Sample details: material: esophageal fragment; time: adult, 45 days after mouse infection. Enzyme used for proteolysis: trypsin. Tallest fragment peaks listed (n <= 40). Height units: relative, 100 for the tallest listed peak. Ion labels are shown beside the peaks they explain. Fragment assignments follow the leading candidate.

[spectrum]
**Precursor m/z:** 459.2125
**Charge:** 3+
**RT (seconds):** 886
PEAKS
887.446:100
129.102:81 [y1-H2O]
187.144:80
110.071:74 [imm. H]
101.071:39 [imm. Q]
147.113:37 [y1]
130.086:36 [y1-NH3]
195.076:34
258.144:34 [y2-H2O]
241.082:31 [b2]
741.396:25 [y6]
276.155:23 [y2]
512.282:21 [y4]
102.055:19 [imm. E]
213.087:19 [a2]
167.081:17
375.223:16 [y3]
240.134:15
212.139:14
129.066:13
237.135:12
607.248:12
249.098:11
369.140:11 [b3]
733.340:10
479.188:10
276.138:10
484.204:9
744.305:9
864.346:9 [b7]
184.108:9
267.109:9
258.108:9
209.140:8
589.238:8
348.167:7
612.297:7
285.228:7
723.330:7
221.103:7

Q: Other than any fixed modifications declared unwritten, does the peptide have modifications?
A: Yes, list cyclisation to pyroglutamate on the N-terminus.

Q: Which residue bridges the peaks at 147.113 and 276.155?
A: A gap of 129.042 fits glutamate (E), residue mass 129.043.

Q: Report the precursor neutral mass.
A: Take the m/z, subtract 1.00728, multiply what remains by 3, and you get 1374.616 Da.

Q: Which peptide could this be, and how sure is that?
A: (pyro)-QEQEHTQHVEK (prob. 0.99)

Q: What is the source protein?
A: Paramyosin (A0A3Q0KIP4), residues 1757 to 1767 (shared; other genes: 2).

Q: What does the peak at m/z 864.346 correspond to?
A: It is b7 at m/z 864.346: the first 7 residues (QEQEHTQ), charge 1+.